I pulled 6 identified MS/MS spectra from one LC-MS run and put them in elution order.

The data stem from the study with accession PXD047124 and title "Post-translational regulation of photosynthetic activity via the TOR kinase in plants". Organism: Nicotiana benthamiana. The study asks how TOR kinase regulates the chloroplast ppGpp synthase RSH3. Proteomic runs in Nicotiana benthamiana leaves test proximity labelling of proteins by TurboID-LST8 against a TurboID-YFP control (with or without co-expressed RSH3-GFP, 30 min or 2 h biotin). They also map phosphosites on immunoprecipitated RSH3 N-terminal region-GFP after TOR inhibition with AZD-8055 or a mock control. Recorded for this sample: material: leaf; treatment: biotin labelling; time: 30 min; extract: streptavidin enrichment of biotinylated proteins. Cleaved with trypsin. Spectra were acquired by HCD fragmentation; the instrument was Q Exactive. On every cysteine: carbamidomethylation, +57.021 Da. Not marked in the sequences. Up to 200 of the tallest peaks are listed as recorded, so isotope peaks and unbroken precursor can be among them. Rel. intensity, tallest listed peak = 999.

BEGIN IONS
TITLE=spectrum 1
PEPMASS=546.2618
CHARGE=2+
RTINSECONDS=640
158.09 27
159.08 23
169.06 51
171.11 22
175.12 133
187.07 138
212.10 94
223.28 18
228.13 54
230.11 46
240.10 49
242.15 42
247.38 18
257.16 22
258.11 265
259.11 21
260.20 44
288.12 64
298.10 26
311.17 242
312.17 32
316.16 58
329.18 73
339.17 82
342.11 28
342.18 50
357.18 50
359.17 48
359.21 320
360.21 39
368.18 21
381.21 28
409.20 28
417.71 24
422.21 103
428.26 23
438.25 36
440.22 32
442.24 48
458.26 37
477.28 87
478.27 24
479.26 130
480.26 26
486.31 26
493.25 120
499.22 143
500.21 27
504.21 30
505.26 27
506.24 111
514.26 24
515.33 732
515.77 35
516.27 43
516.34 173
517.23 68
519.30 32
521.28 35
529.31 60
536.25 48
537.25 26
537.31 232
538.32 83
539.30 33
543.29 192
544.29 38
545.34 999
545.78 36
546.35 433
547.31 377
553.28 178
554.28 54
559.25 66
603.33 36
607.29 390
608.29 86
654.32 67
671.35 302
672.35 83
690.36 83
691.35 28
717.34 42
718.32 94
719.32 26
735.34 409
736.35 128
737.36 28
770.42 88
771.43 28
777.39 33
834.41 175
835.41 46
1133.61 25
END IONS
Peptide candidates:
#1 EGAVQTM[Oxidation]PSR - 99%
Chemical formula: C43H74N14O17S | Monoisotopic mass: 1090.5077 Da | Precursor error: +1.2 ppm | Bonds covered: 7 of 9 | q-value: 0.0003 | Order taken from the database: E1-G2, P8-S9
Fragment matches:
ion	m/z
y1 +R	175.12
y3 +PS	359.21
y4 +M[Oxidation]	506.24
y5 +T	607.29
y6 +Q	735.34
y6++	368.18
y7 +V	834.41
y7++	417.71
b2 +EG	187.07
b3 +A	258.11
b4 +V	357.18
y1-NH3	158.09
y3-NH3	342.18
y4-CH4SO	442.24
y5-CH4SO	543.29
y6-CH4SO	671.35
y6-H2O	717.34
y6-NH3	718.32
y6-H2O++	359.17
y7-CH4SO	770.42
y7-NH3++	409.20
b2-H2O	169.06
b3-H2O	240.10
b4-H2O	339.17
a2	159.08
a3	230.11
a4	329.18
precursor-CH4SO++	514.26
int. GAV	228.13
b3 isotope	259.11
y3 isotope	360.21
y5-CH4SO isotope	544.29
y5 isotope	608.29
y6-CH4SO isotope	672.35
y6-NH3 isotope	719.32
y6 isotope	736.35
y7-CH4SO isotope	771.43
y7 isotope	835.41

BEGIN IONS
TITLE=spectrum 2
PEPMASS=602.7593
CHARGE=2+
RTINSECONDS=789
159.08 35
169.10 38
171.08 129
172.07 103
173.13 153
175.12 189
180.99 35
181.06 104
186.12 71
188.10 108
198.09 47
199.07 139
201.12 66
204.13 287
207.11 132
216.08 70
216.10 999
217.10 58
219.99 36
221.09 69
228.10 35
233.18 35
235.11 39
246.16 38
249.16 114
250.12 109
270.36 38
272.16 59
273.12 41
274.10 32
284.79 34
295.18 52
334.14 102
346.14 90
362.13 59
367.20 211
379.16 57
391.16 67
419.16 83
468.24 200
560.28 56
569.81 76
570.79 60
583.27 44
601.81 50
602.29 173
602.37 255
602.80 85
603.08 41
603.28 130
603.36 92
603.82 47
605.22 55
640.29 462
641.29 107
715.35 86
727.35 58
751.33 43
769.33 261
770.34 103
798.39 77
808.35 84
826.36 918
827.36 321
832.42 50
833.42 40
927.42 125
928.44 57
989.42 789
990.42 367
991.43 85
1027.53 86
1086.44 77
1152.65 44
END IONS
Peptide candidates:
#1 TNYGEGDTYGK - 99%
Chemical formula: C51H73N13O21 | Monoisotopic mass: 1203.5044 Da | Precursor error: -0.3 ppm | Bonds covered: 8 of 10 | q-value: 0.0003 | Order taken from the database: T1-N2, G10-K11
Fragment matches:
ion	m/z
y2 +GK	204.13
y3 +Y	367.20
y4 +T	468.24
y5 +D	583.27
y6 +G	640.29
y7 +E	769.33
y8 +G	826.36
y9 +Y	989.42
b2 +TN	216.10
b3 +Y	379.16
y2-H2O	186.12
y7-H2O	751.33
y8-H2O	808.35
y10-NH3	1086.44
b2-H2O	198.09
b2-NH3	199.07
b3-NH3	362.13
b4-NH3	419.16
b6-NH3	605.22
a2	188.10
int. YG	221.09
int. GDT	274.10
b2 isotope	217.10
y6 isotope	641.29
y7 isotope	770.34
y8 isotope	827.36
y9 isotope	990.42
y9 2nd isotope	991.43

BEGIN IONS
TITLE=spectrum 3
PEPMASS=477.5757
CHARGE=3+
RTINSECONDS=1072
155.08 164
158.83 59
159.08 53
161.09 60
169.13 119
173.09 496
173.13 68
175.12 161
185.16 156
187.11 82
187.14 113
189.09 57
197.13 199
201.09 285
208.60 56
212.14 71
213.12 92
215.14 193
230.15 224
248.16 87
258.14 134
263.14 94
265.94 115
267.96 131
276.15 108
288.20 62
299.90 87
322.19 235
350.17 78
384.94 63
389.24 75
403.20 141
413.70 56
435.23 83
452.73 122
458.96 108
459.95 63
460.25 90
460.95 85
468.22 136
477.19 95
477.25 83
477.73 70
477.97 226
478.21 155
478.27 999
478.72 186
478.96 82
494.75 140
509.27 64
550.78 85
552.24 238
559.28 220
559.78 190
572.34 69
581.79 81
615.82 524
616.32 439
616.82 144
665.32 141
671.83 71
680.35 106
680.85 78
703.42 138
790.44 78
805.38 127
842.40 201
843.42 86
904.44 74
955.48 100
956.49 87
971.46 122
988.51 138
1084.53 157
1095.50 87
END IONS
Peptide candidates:
#1 AELENERAELEK - 99%
Chemical formula: C59H99N17O24 | Monoisotopic mass: 1429.7049 Da | Precursor error: +0.3 ppm | Bonds covered: 7 of 11 | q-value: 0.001 | Order taken from the database: N5-R7, A8-E9, E11-K12
Fragment matches:
ion	m/z
y2 +EK	276.15
y3 +L	389.24
y8	988.51
y8++	494.75
y9++ +E	559.28
y10++ +L	615.82
y11++ +E	680.35
b2 +AE	201.09
b7	842.40
y2-H2O	258.14
y8-NH3	971.46
y11-NH3++	671.83
a2	173.09
y9++ isotope	559.78
y10++ isotope	616.32
y10++ 2nd isotope	616.82
y11++ isotope	680.85

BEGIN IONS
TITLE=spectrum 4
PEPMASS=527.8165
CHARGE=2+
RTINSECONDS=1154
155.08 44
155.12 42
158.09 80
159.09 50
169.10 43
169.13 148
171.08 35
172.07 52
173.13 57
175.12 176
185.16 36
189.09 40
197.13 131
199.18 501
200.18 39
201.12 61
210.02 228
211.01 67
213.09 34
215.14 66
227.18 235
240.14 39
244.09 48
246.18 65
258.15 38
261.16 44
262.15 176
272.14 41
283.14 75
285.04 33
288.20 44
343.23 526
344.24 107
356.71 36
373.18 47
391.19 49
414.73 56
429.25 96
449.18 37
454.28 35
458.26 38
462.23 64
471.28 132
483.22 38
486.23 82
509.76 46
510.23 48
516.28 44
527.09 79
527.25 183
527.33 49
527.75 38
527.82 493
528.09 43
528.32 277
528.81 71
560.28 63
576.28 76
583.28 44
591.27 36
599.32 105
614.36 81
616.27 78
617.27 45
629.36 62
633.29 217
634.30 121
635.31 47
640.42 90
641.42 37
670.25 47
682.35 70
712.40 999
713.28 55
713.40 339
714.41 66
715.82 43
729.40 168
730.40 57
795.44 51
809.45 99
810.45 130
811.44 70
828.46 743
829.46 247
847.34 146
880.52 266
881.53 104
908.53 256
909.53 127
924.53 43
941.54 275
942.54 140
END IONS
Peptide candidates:
#1 ILVDRDPVK - 99%
Chemical formula: C47H83N13O14 | Monoisotopic mass: 1053.6182 Da | Precursor error: +0.2 ppm | Bonds covered: 7 of 8 | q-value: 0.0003 | Order taken from the database: V3-D4
Fragment matches:
ion	m/z
y2 +VK	246.18
y3 +P	343.23
y4 +D	458.26
y5 +R	614.36
y7 +VD	828.46
y7++	414.73
y8 +L	941.54
y8++	471.28
b2 +IL	227.18
b6	712.40
b6++	356.71
b7 +P	809.45
b8 +V	908.53
y7-H2O	810.45
a2	199.18
a8	880.52
precursor++	527.82
int. PV-CO	169.13
int. PV	197.13
int. DP	213.09
int. DR	272.14
int. VDRD	486.23
a2 isotope	200.18
y3 isotope	344.24
precursor++ isotope	528.32
b6 isotope	713.40
y7 isotope	829.46
a8 isotope	881.53
b8 isotope	909.53
y8 isotope	942.54

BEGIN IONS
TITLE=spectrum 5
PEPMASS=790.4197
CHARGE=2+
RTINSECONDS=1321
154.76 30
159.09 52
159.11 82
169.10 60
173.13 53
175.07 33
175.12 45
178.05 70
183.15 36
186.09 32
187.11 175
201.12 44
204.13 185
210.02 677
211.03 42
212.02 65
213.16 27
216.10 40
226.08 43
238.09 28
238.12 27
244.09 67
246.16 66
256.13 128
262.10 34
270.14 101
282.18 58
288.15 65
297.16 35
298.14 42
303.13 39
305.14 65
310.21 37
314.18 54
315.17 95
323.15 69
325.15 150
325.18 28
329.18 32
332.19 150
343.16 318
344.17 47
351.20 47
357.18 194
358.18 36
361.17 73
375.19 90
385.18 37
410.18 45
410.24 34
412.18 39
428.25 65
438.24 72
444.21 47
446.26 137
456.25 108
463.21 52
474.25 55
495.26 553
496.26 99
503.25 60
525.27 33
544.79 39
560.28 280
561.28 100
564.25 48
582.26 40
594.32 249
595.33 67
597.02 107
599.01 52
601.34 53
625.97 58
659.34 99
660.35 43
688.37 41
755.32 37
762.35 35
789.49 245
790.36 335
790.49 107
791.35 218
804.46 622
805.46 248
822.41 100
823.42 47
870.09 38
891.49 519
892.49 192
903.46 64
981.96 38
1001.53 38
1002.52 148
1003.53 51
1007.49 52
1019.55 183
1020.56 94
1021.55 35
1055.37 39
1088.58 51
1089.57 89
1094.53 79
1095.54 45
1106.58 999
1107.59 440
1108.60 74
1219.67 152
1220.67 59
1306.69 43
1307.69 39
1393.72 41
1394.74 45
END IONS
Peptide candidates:
#1 VSSSISQSPIVYQGK - 99%
Chemical formula: C69H114N18O24 | Monoisotopic mass: 1578.8253 Da | Precursor error: -0.3 ppm | Bonds covered: 11 of 14 | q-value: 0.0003 | Order taken from the database: V1-S2, P9-I10, G14-K15
Fragment matches:
ion	m/z
y2 +GK	204.13
y3 +Q	332.19
y4 +Y	495.26
y5 +V	594.32
y7 +PI	804.46
y8 +S	891.49
y9 +Q	1019.55
y10 +S	1106.58
y11 +I	1219.67
y12 +S	1306.69
y13 +S	1393.72
b2 +VS	187.11
b4 +SS	361.17
b5 +I	474.25
y3-H2O	314.18
y3-NH3	315.17
y9-H2O	1001.53
y9-NH3	1002.52
y10-H2O	1088.58
y10-H2O++	544.79
b2-H2O	169.10
b3-H2O	256.13
b4-H2O	343.16
b5-H2O	456.25
a2	159.11
a5	446.26
int. SI-CO	173.13
int. SS	175.07
int. QG	186.09
int. SI	201.12
int. IV	213.16
int. SQ	216.10
int. SSS-H2O	244.09
int. SSS	262.10
int. SSI-H2O	270.14
int. SSI	288.15
int. SQS	303.13
int. PIV	310.21
int. ISQ	329.18
int. SSSI	375.19
b4-H2O isotope	344.17
y4 isotope	496.26
y5 isotope	595.33
y7 isotope	805.46
y8 isotope	892.49
y9-NH3 isotope	1003.53
y9 isotope	1020.56
y10 isotope	1107.59
y10 2nd isotope	1108.60
y11 isotope	1220.67
y12 isotope	1307.69

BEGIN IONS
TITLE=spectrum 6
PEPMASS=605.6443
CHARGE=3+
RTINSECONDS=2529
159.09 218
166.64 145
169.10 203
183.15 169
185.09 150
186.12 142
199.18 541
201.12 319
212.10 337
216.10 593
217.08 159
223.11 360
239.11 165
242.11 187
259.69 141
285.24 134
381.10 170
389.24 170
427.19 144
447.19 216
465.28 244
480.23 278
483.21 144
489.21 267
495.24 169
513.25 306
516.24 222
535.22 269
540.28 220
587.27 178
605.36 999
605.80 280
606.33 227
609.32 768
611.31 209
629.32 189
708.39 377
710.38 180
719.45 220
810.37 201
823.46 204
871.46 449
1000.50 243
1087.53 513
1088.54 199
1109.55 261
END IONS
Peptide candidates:
#1 ASASGAALVSEYVGYLEK - 90%
Chemical formula: C81H127N19O28 | Monoisotopic mass: 1813.9098 Da | Precursor error: +0.7 ppm | Bonds covered: 8 of 17 | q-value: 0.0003 | Order taken from the database: A1-A7, G14-Y15, L16-K18
Fragment matches:
ion	m/z
y3 +LEK	389.24
y5 +GY	609.32
y6 +V	708.39
y7 +Y	871.46
y8 +E	1000.50
y9 +S	1087.53
b7	516.24
b8 +L	629.32
b3-H2O	212.10
b6-H2O	427.19
b8-H2O	611.31
b9-H2O	710.38
int. ASG	216.10
y9 isotope	1088.54